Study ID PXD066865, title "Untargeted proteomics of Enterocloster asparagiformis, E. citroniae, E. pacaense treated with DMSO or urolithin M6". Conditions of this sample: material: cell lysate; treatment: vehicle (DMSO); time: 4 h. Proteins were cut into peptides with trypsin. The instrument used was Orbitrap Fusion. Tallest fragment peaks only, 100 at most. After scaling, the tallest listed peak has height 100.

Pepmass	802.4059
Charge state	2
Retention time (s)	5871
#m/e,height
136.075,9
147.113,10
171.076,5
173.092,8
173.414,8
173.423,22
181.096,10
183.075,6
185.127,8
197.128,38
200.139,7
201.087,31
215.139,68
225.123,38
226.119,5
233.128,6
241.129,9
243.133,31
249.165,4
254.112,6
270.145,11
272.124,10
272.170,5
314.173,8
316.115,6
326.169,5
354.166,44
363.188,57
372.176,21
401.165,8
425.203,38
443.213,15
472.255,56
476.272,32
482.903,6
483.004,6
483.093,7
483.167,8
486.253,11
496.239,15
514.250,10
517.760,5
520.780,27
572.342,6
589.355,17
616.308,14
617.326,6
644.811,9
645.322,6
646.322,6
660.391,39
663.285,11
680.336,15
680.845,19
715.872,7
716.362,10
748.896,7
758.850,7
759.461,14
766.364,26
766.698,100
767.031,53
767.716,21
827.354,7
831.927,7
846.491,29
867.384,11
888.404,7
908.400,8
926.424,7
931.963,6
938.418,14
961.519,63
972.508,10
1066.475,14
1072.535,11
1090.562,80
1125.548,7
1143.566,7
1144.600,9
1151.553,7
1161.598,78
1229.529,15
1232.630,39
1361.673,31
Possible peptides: {"EIEAAEDSVALISEK": 0.99}
Theoretical neutral mass: 1602.7988 Da; Precursor mass error: -1.0 ppm; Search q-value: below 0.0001; Protein match: Carboxyl transferase domain protein (CLOSTASPAR_05439, C0D841); Precursor neutral mass: 1602.797 Da; Order taken from the database: E1-I2, S13-E14
Fragment ions: 147.113 y_1, 363.188 y_3, 476.272 y_4, 589.355 y_5, 660.391 y_6, 759.461 y_7, 846.491 y_8, 961.519 y_9, 1090.562 y_10, 1161.598 y_11, 1232.630 y_12, 1361.673 y_13, 243.133 b_2, 372.176 b_3, 443.213 b_4, 514.250 b_5, 472.255 y_9-18^2+, 225.123 b_2-18, 354.166 b_3-18, 425.203 b_4-18, 496.239 b_5-18, 215.139 a_2, 486.253 a_5, 173.092 internal-EA-28, 183.075 internal-EA-18, 185.127 internal-AL, 201.087 internal-EA, 254.112 internal-EAA-18, 272.124 internal-EAA, 314.173 internal-IEA, 316.115 internal-AED, 401.165 internal-EAAE